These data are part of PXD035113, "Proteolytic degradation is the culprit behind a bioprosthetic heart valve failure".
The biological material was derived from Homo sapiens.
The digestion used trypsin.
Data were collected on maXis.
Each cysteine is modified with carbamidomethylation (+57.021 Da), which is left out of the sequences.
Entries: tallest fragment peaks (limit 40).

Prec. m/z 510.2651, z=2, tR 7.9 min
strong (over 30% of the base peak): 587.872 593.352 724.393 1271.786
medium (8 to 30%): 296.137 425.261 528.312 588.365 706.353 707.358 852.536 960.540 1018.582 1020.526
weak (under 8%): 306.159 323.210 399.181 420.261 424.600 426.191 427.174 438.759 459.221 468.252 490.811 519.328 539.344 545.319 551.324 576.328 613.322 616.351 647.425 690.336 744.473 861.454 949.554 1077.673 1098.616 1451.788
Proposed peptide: SAHMPAHLR
ID confidence: 98%
Other possibilities: none
Elemental formula: C43H70N16O11S
Theoretical neutral mass: 1018.5131 Da
Mass error: +2.5 ppm
Matched intensity: 42%
Backbone bonds with an ion: 4 of 8
Observed mass: 1018.516 Da
Termini: one end was not made by the enzyme
Order not shown by the fragments: S1-A2, P5-A6, H7-R9
Fragment ions: 593.352 y5, 724.393 y6, 707.358 y6-17, 425.261 y3, 296.137 b3, 576.328 y5-17, 861.454 y7, 427.174 b4, 399.181 a4, 306.159 int PAH